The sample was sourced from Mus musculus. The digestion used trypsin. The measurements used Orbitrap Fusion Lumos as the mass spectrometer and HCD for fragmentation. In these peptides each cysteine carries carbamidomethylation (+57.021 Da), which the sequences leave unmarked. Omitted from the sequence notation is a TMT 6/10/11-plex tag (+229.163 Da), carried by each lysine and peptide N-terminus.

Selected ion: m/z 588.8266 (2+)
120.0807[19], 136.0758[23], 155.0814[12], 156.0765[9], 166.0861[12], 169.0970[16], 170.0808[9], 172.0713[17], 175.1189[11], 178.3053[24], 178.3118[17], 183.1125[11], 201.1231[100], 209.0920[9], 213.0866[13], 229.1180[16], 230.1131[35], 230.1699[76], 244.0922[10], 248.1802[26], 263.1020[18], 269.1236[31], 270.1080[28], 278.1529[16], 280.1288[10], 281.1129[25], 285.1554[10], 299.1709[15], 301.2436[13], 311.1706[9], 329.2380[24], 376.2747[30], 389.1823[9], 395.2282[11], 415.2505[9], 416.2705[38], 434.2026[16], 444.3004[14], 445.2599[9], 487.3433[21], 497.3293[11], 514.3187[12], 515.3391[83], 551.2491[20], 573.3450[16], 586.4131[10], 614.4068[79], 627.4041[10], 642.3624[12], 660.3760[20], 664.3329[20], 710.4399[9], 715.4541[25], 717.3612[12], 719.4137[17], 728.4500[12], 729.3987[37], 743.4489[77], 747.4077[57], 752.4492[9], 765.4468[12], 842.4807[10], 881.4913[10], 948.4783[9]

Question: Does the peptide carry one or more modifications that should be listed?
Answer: No modifications to list.

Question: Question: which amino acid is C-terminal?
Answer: F (phenylalanine).

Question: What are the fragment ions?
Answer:
* 166.0861 = y1 +F
* 280.1288 = y2 +N
* 434.2026 = y4 +PG
* 329.2380 = b1 +V
* 416.2705 = b2 +S
* 515.3391 = b3 +V
* 614.4068 = b4 +V
* 743.4489 = b5 +E
* 263.1020 = y2-NH3
* 497.3293 = b3-H2O
* 301.2436 = a1
* 487.3433 = a3
* 586.4131 = a4
* 715.4541 = a5
* 269.1236 = internal PGN
* 120.0807 = imm F
* 230.1699 = whole tag

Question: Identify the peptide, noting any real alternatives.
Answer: VSVVEPGNF (almost certain)

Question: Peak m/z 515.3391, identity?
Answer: m/z: 515.3391 | Ion: b3 | Description: the first 3 residues (VSV), charge 1+

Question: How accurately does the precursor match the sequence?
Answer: The theoretical value, m/z 588.8267, yields a relative error of -0.2 ppm.